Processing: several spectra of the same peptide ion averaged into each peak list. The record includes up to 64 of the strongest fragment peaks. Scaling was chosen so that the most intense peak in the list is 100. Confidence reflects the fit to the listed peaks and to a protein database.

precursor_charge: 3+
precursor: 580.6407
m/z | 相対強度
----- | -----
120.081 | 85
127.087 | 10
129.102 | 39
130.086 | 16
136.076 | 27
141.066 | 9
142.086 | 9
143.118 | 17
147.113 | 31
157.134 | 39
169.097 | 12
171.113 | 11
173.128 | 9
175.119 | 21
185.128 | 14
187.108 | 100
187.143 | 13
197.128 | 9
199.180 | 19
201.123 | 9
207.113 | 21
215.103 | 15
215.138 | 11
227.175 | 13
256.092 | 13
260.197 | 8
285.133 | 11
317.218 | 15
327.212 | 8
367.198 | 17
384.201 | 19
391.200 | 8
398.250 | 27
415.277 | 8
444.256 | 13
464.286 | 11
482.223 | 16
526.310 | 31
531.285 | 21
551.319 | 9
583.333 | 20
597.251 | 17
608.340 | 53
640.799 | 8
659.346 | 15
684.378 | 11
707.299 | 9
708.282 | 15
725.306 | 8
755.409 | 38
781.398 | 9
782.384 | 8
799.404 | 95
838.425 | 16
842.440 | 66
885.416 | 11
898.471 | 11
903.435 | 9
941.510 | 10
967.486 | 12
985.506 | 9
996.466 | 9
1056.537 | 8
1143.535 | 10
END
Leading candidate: RGLAQGTDVSFGSFGLK (0.99)
PTMs: none
Formula: C77H122N22O24
Explained intensity: 66%
Cleavages seen: 14 of 16
Source protein: Large ribosomal subunit protein uL16 (rplP, P0ADY7)
Position in protein: 18-34
Order taken from the database: R1-L3
What each peak is: 120.08 = imm(F), 129.10 = y1-H2O, 130.09 = y1-NH3, 143.12 = int GL-CO, 147.11 = y1, 157.13 = int LA-CO, 169.10 = int VS-H2O, 171.11 = int GL, 185.13 = int LA, 187.11 = int VS, 215.10 = int DV, 260.20 = y2, 317.22 = y3, 327.21 = b3, 391.20 = b8-H2O^2, 398.25 = b4, 464.29 = y4, 526.31 = b5, 551.32 = y5, 583.33 = b6, 608.34 = y6, 684.38 = b7, 755.41 = y7, 781.40 = b8-H2O, 782.38 = b8-NH3, 799.40 = b8, 842.44 = y8, 898.47 = b9, 941.51 = y9, 985.51 = b10, 1056.54 = y10

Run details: The origin of the sample is Escherichia coli. Fragmentation: HCD.